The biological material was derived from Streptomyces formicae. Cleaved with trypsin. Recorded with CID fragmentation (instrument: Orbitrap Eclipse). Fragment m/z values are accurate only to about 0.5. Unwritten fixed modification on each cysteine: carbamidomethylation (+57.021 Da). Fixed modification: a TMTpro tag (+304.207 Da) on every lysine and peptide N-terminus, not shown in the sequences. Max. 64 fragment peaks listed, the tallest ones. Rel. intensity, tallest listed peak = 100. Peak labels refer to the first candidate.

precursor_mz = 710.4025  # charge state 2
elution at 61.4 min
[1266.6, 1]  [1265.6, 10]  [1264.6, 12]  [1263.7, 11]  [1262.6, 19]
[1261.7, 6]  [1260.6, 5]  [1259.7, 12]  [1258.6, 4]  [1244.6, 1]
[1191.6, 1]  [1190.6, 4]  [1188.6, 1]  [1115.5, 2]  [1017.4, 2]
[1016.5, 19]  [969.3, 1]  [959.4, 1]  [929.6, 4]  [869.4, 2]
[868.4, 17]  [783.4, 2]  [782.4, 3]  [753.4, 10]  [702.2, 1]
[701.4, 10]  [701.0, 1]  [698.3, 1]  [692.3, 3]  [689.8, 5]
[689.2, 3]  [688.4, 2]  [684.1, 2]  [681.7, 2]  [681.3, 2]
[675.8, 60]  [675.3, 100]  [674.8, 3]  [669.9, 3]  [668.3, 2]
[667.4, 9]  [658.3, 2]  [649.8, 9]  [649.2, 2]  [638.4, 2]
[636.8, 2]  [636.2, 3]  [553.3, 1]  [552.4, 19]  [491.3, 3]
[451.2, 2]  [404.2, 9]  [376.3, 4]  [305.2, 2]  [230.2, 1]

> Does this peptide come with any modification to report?
The answer is no.

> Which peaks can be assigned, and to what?
552.4 = y_2 +TK | 667.4 = y_3 +D | 782.4 = y_4 +D | 929.6 = y_5 +F | 1016.5 = y_6 +S | 404.2 = b_1 +V | 491.3 = b_2 +S | 638.4 = b_3 +F | 753.4 = b_4 +D | 868.4 = b_5 +D | 376.3 = a_1 | 701.4 = precursor-H2O++ | 553.3 = y_2 isotope | 668.3 = y_3 isotope | 783.4 = y_4 isotope | 869.4 = b_5 isotope | 1017.4 = y_6 isotope

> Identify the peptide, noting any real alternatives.
VSFDDTK
Confidence in the match: very high

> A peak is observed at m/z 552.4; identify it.
The ion y_2 gives the peak at m/z 552.4; it corresponds to the last 2 residues (TK), charge 1+.